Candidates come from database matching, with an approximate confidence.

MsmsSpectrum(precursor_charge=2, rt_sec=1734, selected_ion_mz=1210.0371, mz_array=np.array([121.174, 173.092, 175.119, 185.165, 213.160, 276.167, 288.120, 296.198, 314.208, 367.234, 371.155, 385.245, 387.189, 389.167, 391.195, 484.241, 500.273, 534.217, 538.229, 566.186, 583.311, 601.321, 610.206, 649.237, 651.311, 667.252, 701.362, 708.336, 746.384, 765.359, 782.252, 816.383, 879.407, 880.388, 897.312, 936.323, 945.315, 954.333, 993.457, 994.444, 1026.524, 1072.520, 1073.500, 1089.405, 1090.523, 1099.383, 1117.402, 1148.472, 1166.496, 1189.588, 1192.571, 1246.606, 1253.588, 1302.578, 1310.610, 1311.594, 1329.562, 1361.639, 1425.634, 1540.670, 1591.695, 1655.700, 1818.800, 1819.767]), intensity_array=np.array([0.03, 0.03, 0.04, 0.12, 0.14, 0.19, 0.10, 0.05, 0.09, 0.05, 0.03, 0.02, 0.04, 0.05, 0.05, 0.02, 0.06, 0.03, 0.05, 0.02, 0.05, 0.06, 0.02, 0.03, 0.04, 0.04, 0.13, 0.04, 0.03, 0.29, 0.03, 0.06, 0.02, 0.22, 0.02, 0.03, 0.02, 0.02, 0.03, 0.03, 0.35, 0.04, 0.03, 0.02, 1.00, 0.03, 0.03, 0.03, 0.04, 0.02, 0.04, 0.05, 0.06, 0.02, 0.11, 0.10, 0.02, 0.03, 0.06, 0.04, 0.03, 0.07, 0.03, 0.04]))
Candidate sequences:
- IVTADTYDDDGYPIDGGLM[Oxidation]DTR: 0.99
Modified residues: oxidation on M19 | Chemical formula: C102H155N25O41S | Theoretical neutral mass: 2418.0533 Da | Mass error: +2.6 ppm | Intensity explained: 85% | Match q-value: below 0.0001 | Protein match: DNA-directed RNA polymerase subunit Rpo1N (rpoA1, Q6LXI8) | Location: 31-52 | Residues whose order the peaks leave open: I1-V2, P13-I14
Labelled peaks:
* 1090.523 = y10
* 1026.524 = y10-CH4SO
* 765.359 = y7
* 880.388 = y8
* 276.167 = y2
* 213.160 = b2
* 701.362 = y7-CH4SO
* 185.165 = a2
* 1310.610 = y12
* 288.120 = int(TAD)
* 314.208 = b3
* 1655.700 = y15
* 1253.588 = y11
* 816.383 = y8-CH4SO
* 500.273 = b5
* 601.321 = b6
* 1425.634 = y13
* 296.198 = b3-H2O
* 538.229 = y4
* 1246.606 = y12-CH4SO
* 389.167 = int(TADT)
* 367.234 = b4-H2O
* 583.311 = b6-H2O
* 391.195 = y3
* 708.336 = y6
* 1166.496 = b11
* 175.119 = y1
* 1540.670 = y14
* 651.311 = y5
* 1072.520 = y10-H2O
* 387.189 = int(VTAD)
* 1591.695 = y15-CH4SO
* 1073.500 = y10-NH3
* 994.444 = b9
* 1148.472 = b11-H2O
* 173.092 = int(TA)
* 1361.639 = y13-CH4SO
* 879.407 = b8
* 385.245 = b4
* 1189.588 = y11-CH4SO
* 1329.562 = b12

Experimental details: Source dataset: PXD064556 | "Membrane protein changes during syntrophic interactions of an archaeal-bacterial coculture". The study's record names Nitratidesulfovibrio vulgaris str. Hildenborough and Methanococcus maripaludis S2. Sample conditions: treatment: monoculture; material: whole cells; medium: CCMA medium, anaerobic, 37 °C; time: stationary phase. Protease for the digest: trypsin. Run on Orbitrap Exploris 480, fragmented with HCD.